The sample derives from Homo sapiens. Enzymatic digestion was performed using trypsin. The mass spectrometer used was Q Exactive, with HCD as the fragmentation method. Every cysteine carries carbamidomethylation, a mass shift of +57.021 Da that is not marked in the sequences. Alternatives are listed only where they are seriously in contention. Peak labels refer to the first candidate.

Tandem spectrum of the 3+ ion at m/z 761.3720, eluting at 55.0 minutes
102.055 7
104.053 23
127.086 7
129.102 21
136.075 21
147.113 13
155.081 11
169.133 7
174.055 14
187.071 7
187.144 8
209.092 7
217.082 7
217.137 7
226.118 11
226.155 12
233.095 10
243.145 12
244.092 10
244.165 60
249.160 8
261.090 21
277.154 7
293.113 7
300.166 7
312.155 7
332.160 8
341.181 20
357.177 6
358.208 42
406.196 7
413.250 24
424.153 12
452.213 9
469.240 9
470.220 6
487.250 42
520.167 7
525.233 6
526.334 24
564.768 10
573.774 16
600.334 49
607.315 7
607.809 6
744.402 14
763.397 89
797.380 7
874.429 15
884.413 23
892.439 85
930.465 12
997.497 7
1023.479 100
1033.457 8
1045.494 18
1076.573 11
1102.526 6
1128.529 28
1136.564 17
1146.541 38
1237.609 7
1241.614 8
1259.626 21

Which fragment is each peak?
147.113 y1 +K, 244.165 y2 +P, 358.208 y3 +N, 487.250 y4 +E, 600.334 y5 +L, 763.397 y6 +Y, 892.439 y7 +E, 1023.479 y8 +M, 1136.564 y9 +L, 1237.609 y10 +T, 243.145 b2 +NK, 300.166 b3 +G, 413.250 b4 +I, 526.334 b5 +I, 744.402 b6 +W(diox), 930.465 b8 +GE, 1045.494 b9 +D, 1146.541 b10 +T, 573.774 b10++, 1259.626 b11 +L, 129.102 y1-H2O, 226.155 y2-H2O, 341.181 y3-NH3, 469.240 y4-H2O, 470.220 y4-NH3, 874.429 y7-H2O, 226.118 b2-NH3, 1128.529 b10-H2O, 564.768 b10-H2O++, 1241.614 b11-H2O, 187.071 internal GE, 217.082 internal DT, 233.095 internal ME-CO, 244.092 internal EN, 249.160 internal YL-CO, 261.090 internal ME, 277.154 internal YL, 293.113 internal EY, 332.160 internal IW(diox), 357.177 internal LEN, 406.196 internal EYL, 424.153 internal MEY, 520.167 internal W(diox)GED, 102.055 immonium E, 104.053 immonium M, 136.075 immonium Y

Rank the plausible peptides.
NKGIIW(diox)GEDTLMEYLENPK (high, 90%)

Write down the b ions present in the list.
b2, b3, b4, b5, b6, b8, b9, b10 and b11.

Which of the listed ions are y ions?
y1, y2, y3, y4, y5, y6, y7, y8, y9 and y10.